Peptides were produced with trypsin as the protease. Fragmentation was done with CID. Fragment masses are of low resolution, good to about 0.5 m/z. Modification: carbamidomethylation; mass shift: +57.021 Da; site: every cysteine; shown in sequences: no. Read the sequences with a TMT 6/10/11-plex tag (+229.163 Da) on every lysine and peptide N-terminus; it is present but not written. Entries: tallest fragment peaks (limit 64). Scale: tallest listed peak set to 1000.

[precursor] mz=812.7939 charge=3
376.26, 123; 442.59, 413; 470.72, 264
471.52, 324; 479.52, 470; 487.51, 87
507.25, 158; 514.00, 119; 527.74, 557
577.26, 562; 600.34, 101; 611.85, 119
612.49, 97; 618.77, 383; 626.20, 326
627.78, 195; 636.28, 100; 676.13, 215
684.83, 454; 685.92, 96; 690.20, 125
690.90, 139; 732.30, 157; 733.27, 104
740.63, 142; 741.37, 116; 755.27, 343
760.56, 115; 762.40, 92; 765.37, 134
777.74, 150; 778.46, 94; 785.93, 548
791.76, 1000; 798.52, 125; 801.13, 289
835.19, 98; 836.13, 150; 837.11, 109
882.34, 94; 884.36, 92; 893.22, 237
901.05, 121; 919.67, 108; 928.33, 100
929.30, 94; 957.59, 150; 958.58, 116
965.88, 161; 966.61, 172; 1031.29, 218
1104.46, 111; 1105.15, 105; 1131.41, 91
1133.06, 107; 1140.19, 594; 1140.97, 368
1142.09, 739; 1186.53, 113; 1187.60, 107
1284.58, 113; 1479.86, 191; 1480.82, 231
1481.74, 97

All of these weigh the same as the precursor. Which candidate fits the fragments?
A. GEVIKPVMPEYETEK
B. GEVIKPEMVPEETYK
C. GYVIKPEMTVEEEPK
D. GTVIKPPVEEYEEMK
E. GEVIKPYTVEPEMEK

Candidate D. b and y ions matched: 4 for A, 2 for B, 2 for C, 20 for D and 7 for E.

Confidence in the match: 99%
Explained peaks: {"376.26": "y1", "479.52": "b5++", "507.25": "y2", "527.74": "b6++", "600.34": "b4", "626.20": "b8++", "636.28": "y3", "690.90": "b9++", "740.63": "y10++", "755.27": "b10++", "765.37": "y4", "901.05": "b12++", "928.33": "y5", "957.59": "b5", "958.58": "b5 iso1", "965.88": "b13++", "1031.29": "b14++", "1186.53": "y7", "1479.86": "y10"}